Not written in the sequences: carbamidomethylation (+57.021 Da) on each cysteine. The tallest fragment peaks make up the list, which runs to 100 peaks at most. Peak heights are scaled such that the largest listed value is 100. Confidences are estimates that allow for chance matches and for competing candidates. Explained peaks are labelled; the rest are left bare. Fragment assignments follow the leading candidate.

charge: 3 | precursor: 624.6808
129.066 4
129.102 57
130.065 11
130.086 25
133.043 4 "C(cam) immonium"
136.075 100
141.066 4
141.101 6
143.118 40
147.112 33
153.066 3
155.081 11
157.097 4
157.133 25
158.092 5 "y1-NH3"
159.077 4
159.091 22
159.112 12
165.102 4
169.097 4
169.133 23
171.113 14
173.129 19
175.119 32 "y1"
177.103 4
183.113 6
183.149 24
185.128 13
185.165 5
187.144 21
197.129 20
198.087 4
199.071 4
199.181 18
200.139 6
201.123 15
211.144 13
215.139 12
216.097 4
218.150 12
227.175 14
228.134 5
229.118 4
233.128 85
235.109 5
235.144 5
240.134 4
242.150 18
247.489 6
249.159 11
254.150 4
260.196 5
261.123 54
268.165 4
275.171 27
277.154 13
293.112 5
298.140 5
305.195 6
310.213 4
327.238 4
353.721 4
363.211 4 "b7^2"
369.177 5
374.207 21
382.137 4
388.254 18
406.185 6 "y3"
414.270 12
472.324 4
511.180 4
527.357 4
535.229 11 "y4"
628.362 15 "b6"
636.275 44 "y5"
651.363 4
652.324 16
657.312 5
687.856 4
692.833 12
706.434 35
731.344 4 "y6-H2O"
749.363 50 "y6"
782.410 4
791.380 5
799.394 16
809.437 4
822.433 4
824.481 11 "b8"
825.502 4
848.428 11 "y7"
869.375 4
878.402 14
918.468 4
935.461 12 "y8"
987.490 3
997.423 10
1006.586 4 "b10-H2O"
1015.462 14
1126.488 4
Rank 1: LKESVAPVLSVLTECAR
Confidence: 0.99
Close rivals: none
PTMs: only the fixed ones
Monoisotopic mass: 1871.0186 Da
Precursor error: +1.0 ppm
Bond coverage: 10 of 16
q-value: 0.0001
Protein match: Chaperone Ric-8A (RIC8A, Q9NPQ8)
Measured neutral mass: 1871.021 Da

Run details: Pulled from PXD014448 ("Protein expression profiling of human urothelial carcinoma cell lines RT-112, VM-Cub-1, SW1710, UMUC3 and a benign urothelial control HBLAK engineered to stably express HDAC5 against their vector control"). Sample origin: Homo sapiens. The protease here was trypsin. Instrument: Q Exactive; fragmentation: HCD.